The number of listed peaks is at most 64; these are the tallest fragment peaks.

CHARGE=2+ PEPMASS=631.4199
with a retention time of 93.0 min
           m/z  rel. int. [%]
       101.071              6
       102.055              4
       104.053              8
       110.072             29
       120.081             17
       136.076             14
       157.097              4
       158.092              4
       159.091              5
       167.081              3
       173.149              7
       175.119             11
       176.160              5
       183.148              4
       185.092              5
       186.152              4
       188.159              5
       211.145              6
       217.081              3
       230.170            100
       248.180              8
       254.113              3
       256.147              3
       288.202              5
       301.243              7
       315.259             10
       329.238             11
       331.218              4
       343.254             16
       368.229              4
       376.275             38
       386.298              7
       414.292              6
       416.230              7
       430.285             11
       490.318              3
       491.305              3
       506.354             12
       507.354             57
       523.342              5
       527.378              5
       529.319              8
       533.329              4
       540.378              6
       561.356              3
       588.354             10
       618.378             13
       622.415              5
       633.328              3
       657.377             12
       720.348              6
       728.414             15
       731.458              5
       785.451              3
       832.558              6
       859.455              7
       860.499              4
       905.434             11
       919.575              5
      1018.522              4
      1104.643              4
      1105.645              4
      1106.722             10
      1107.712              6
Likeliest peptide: (tmt)-LSPIVFK(tmt)
Confidence: 98%
Molecular formula: C56[13C]8H106N10[15N]2O13; Theoretical neutral mass: 1260.8211 Da; Intensity explained: 34%; Species: Canis lupus; Cleavage: one end was not made by the enzyme
Fragment annotation: 376.28 y1; 523.34 y2; 622.42 y3; 832.56 y5; 919.58 y6; 343.25 b1; 430.29 b2; 315.26 a1; 120.08 immonium F; 230.17 tag ion

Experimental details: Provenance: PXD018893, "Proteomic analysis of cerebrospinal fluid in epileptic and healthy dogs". This sample is of Canis lupus familiaris origin. Sample details: material: cerebrospinal fluid. Protease used: trypsin. MS used: Q Exactive Plus.